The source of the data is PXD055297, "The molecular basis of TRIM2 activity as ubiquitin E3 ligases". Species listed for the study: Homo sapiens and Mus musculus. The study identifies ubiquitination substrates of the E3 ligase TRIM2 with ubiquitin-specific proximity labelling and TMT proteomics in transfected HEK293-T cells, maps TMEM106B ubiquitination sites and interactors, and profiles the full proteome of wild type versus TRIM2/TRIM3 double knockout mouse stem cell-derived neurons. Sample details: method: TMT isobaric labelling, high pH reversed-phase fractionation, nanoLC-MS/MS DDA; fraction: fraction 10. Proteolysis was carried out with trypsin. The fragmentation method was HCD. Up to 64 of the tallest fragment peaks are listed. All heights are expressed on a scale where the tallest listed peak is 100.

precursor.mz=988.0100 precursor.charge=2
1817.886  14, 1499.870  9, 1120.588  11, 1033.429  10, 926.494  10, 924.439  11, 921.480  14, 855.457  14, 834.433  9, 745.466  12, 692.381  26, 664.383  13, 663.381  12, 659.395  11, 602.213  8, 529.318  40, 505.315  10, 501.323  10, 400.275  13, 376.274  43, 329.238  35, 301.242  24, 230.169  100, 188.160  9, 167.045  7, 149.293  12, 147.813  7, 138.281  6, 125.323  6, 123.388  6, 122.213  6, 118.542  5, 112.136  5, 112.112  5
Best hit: [+229.1629]-VAEYYAQSGNSAEK[+229.1629] 99%
Modified residues: a TMT 6/10/11-plex tag on the N-terminus and a TMT 6/10/11-plex tag on K14 | Matched intensity: 70% | Protein's organism: Mus musculus
Annotated peaks:
cleaved tag: 230.169
a1: 301.242
b1: 329.238
y1: 376.274
b2: 400.275
a3: 501.323
y2: 505.315
b3: 529.318
y4: 663.381
a4: 664.383
b4: 692.381
b5: 855.457
y7: 921.480
b6: 926.494
y9: 1120.588